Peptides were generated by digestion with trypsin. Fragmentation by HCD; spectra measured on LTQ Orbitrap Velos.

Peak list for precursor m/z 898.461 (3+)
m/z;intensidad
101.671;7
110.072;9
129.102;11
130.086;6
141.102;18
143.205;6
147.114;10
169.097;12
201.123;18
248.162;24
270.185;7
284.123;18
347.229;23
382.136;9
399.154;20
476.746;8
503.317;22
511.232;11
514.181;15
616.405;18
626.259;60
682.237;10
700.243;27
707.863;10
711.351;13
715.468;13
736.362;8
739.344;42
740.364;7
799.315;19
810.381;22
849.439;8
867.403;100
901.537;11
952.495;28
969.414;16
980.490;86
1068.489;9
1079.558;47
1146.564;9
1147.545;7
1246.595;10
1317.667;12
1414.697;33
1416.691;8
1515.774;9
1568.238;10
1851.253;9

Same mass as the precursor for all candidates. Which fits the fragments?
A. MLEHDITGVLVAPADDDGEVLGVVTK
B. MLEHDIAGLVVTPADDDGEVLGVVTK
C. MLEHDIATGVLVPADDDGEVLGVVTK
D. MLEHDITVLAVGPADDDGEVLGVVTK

B fits best. A count of matched b and y ions gives 15 for A, 19 for B, 15 for C and 15 for D.

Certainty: very strong
Fragment assignments: 147.11 y1, 248.16 y2, 347.23 y3, 503.32 y5, 616.41 y6, 715.47 y7, 901.54 y9, 1246.60 y12, 1317.67 y13, 1414.70 y14, 707.86 y14++, 1515.77 y15, 511.23 b4, 626.26 b5, 739.34 b6, 810.38 b7, 867.40 b8, 980.49 b9, 1079.56 b10, 129.10 y1-H2O, 130.09 y1-NH3, 711.35 a6, 952.50 a9, 141.10 int PA-CO, 169.10 int PA, 201.12 int VT, 284.12 int PAD, 382.14 int EHD, 399.15 int PADD, 514.18 int PADDD, 110.07 H immonium